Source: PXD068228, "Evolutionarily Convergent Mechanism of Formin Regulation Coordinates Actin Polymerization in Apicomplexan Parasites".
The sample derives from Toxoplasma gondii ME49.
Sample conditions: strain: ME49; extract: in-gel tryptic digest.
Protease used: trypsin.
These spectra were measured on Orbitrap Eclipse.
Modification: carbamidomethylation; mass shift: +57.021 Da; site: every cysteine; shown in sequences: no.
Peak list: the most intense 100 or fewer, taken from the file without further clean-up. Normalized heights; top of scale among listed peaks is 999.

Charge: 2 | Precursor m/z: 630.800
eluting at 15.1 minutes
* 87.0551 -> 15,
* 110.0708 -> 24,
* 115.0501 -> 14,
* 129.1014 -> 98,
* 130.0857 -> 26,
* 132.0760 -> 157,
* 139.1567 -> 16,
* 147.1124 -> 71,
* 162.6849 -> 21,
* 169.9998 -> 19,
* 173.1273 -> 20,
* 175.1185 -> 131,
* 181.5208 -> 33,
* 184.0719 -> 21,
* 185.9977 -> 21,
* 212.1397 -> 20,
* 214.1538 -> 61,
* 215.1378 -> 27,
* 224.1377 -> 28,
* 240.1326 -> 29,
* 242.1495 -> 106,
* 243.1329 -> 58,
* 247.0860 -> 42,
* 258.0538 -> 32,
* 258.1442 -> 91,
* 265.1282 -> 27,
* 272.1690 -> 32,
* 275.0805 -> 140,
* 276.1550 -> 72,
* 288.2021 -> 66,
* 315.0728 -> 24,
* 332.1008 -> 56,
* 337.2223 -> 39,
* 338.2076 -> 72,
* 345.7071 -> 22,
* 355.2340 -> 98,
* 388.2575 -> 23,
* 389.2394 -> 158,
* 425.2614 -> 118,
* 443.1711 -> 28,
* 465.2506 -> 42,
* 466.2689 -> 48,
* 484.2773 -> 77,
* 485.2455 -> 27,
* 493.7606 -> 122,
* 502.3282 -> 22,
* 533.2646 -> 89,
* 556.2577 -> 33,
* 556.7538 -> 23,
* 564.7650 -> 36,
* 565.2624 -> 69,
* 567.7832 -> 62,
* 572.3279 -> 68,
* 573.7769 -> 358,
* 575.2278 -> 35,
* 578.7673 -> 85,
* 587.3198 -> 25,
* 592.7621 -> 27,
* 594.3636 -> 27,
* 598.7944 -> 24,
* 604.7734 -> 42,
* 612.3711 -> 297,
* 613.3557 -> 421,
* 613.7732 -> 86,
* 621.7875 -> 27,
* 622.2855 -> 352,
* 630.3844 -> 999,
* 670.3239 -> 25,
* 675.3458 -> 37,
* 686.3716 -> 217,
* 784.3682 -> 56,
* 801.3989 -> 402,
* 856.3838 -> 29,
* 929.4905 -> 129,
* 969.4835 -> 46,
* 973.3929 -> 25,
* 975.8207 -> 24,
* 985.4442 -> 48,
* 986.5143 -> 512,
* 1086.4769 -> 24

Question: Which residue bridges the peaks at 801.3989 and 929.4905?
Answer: For a gap of 128.0916, the match is lysine (K), with residue mass 128.0950.

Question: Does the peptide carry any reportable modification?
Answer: No, there is none to report.

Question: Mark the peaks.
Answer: y1 +R at 175.1185 | y2 +L at 288.2021 | y3 +H at 425.2614 | y4 +F at 572.3279 | y5 +N at 686.3716 | y6 +D at 801.3989 | y7 +K at 929.4905 | y7 2+ at 465.2506 | y8 +G at 986.5143 | y8 2+ at 493.7606 | y9 2+ +C at 573.7769 | b2 +NC at 275.0805 | b3 +G at 332.1008 | b5 +KD at 575.2278 | b8 +NFH at 973.3929 | b9 +L at 1086.4769 | y6-NH3 at 784.3682 | y8-NH3 at 969.4835 | y8-NH3 2+ at 485.2455 | y9-H2O 2+ at 564.7650 | y9-NH3 2+ at 565.2624 | b2-NH3 at 258.0538 | b3-NH3 at 315.0728 | b4-NH3 at 443.1711 | a1 at 87.0551 | a2 at 247.0860 | prec-H2O 2+ at 621.7875 | prec-NH3 2+ at 622.2855 | immonium H at 110.0708

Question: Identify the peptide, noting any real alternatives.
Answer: NCGKDNFHLR
Confidence: very high

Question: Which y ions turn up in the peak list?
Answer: y1, y2, y3, y4, y5, y6, y7, y8 and y9.

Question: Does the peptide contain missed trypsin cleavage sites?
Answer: missed=1; after K4.

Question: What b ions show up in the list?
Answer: b2, b3, b5, b8 and b9.